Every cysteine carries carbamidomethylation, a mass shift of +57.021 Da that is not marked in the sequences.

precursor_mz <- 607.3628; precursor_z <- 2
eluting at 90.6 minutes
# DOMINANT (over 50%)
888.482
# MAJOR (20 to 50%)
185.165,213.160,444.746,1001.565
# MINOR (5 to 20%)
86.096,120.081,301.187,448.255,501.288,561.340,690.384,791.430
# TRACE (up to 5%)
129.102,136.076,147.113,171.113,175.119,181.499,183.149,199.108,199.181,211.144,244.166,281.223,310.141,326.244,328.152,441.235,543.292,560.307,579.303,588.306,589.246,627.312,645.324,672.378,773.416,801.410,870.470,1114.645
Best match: VLLPTELFGPK 99%
Mods: none; Molecular formula: C59H96N12O15; Calculated monoisotopic mass: 1212.7118 Da; Error: -0.6 ppm; Intensity explained: 95%; Cleavages seen: 10 of 10; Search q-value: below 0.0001; Protein: FAS1 domain-containing protein (KIW84_057584, A0A9D4X3K2); Position in protein: 175-185; Neutral mass: 1212.711 Da; Residues the ladder does not order: none
Annotated peaks: 86.096 (immonium L/I), 120.081 (immonium F), 129.102 (y1-H2O), 147.113 (y1), 171.113 (int PT-CO), 183.149 (int LP-CO), 185.165 (a2), 199.108 (int PT), 211.144 (int LP), 213.160 (b2), 244.166 (y2), 301.187 (y3), 310.141 (int PTE-H2O), 326.244 (b3), 328.152 (int PTE), 441.235 (int LPTE), 444.746 (y8^2), 448.255 (y4), 501.288 (y9^2), 561.340 (y5), 588.306 (int PTELF), 645.324 (int PTELFG), 672.378 (y6-H2O), 690.384 (y6), 773.416 (y7-H2O), 791.430 (y7), 870.470 (y8-H2O), 888.482 (y8), 1001.565 (y9), 1114.645 (y10)

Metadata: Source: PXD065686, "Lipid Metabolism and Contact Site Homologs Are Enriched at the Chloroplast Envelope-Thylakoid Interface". organism=Lathyrus oleraceus. The sample: material: chloroplast membrane fraction; extract: sucrose gradient membrane fraction, in-gel tryptic digest. Digestion protease: trypsin. Instrument for these spectra: Orbitrap Eclipse.